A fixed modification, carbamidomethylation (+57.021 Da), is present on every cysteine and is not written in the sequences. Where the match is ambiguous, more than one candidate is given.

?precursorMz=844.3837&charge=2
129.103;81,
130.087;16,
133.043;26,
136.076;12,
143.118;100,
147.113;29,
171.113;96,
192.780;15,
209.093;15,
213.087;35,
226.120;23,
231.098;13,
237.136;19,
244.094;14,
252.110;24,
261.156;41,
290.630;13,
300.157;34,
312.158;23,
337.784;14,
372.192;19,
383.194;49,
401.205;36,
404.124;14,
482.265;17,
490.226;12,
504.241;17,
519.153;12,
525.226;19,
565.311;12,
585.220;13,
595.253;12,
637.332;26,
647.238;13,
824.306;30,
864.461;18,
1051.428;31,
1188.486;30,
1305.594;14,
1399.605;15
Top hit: AVETVHNLCCNENK, probability 0.99
Modifications: only the fixed ones
Chemical formula: C67H110N22O25S2
Intensity explained: 81%
Bond coverage: 9 of 13
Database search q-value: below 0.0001
Protein match: Negative elongation factor C/D (NELFCD, Q8IXH7)
Residues the ladder does not order: A1-V2, N7-L8, N11-E12
Peak labels: 129.103 [y1-H2O], 130.087 [y1-NH3], 133.043 [immonium C(cam)], 143.118 [a2], 147.113 [y1], 171.113 [b2], 213.087 [ET-H2O internal], 231.098 [ET internal], 237.136 [VH internal], 244.094 [NE internal], 252.110 [HN internal], 261.156 [y2], 300.157 [b3], 372.192 [y3-H2O], 383.194 [b4-H2O], 401.205 [b4], 404.124 [CNE internal], 482.265 [b5-H2O], 504.241 [y4], 525.226 [HNLC internal], 637.332 [b6], 647.238 [y5-NH3], 824.306 [y6], 864.461 [b8], 1051.428 [y8], 1188.486 [y9]

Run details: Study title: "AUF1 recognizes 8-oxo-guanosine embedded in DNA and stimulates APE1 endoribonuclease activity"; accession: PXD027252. The sample was taken from Homo sapiens. Digestion was done with trypsin. Instrument: Q Exactive, HCD.